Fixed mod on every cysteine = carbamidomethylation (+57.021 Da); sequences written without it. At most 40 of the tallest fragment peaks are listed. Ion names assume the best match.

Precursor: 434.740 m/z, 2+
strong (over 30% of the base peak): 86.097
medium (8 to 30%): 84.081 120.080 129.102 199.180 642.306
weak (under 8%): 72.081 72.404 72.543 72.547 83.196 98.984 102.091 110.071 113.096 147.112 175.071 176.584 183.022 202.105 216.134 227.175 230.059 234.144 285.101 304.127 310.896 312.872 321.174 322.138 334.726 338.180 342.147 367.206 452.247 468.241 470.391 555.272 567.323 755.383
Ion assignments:
ion	m/z
y1	147.112
y2	234.144
y3	321.174
y4	468.241
y5	555.272
y6	642.306
y7	755.383
b2	227.175
y1-H2O	129.102
y2-H2O	216.134
a2	199.180
internal SS	175.071
internal SSF-H2O	304.127
internal SSF	322.138
imm. K-NH3	84.081
imm. L/I	86.097
imm. F	120.080
Candidate: LLSSFSSK, firm, 99%
Chemical formula: C39H65N9O13 | Calculated mass: 867.4702 Da | Protein: Putative regulatory protein FmdB zinc ribbon domain-containing protein (NITMOv2_1099, A0A0K2G9B5) | Protein positions: 41-48 | Neutral mass: 867.465 Da | Stretches of unproven order: none

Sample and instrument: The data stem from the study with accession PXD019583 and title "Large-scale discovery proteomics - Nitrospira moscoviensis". The sample derives from Nitrospira moscoviensis. Recorded for this sample: run type: fraction series; strain: M-1; genome: NZ_CP011801.1; material: cells; medium: NOB mineral salts medium with nitrite; setting: membrane bioreactor, steady state; extract: soluble protein fraction, high pH reversed-phase fractionated; fraction: high pH fraction 7. Cleaved with trypsin. Which instrument? Q Exactive.